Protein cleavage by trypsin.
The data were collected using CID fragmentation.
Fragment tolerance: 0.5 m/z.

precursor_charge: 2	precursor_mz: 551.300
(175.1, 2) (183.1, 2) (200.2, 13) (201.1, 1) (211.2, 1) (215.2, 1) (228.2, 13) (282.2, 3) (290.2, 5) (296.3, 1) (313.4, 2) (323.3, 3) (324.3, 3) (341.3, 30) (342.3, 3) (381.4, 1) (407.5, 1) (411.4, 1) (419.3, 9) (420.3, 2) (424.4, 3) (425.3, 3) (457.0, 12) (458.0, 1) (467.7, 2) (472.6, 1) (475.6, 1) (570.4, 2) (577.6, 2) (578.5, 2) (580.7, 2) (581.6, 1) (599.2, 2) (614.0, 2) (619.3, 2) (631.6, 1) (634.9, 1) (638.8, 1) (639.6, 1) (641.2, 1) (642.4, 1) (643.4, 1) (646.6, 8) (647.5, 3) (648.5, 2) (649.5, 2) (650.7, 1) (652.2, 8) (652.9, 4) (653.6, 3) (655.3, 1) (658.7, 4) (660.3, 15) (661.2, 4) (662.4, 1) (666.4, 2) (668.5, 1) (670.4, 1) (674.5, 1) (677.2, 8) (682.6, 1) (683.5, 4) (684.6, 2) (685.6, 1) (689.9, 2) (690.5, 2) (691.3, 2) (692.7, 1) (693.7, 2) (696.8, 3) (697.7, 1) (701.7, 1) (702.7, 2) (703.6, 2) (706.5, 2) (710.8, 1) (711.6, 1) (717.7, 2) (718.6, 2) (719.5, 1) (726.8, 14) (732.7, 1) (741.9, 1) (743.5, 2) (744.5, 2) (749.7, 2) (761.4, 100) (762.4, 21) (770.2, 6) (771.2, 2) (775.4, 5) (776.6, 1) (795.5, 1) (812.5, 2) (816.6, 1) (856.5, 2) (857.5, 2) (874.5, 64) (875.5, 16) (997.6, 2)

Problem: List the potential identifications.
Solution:
#1 NLITQLEDR [confident, 99%]

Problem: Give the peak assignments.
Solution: 200.2 is a2; 228.2 is b2; 290.2 is y2; 323.3 is b3-H2O; 341.3 is b3; 419.3 is y3; 420.3 is y3 13C; 424.4 is b4-H2O; 570.4 is b5; 660.3 is y5; 661.2 is y5 13C; 666.4 is b6-NH3; 683.5 is b6; 684.6 is b6 13C; 743.5 is y6-H2O; 761.4 is y6; 762.4 is y6 13C; 812.5 is b7; 856.5 is y7-H2O; 857.5 is y7-NH3; 874.5 is y7; 875.5 is y7 13C

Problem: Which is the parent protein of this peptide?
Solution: D-alanyl-D-alanine carboxypeptidase (B9G79_09330, A0A1Z3N8L2, Bdellovibrio bacteriovorus), residues 9 to 17.

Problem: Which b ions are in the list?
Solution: b2, b3, b5, b6 and b7.

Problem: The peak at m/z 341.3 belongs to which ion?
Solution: m/z 341.3 represents b3, namely the first 3 residues (NLI), charge 1+.

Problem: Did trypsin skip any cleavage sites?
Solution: There are none.